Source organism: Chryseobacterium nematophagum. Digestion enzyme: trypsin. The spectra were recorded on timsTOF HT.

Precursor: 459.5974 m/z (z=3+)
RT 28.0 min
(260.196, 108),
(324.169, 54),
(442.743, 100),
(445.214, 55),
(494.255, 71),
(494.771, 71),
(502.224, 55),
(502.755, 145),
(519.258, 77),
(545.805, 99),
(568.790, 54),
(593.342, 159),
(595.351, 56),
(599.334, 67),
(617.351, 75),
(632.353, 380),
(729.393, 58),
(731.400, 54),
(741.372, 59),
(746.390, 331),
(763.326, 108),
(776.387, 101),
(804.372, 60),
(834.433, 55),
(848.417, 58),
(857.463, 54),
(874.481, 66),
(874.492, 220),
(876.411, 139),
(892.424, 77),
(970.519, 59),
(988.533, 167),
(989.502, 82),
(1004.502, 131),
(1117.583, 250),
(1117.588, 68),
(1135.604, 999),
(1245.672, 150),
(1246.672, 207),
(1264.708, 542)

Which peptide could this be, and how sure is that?
IKFNKEEDLIK
Confidence in the match: almost certain
Also possible: none close

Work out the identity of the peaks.
260.196 -> y2; 494.771 -> y8^2; 502.755 -> b8^2; 519.258 -> internal FNKE; 599.334 -> y5-H2O; 617.351 -> y5; 632.353 -> y10^2; 746.390 -> y6; 857.463 -> y7-NH3; 874.492 -> y7; 970.519 -> y8-H2O; 988.533 -> y8; 1004.502 -> b8; 1117.588 -> b9; 1135.604 -> y9; 1245.672 -> y10-H2O; 1246.672 -> y10-NH3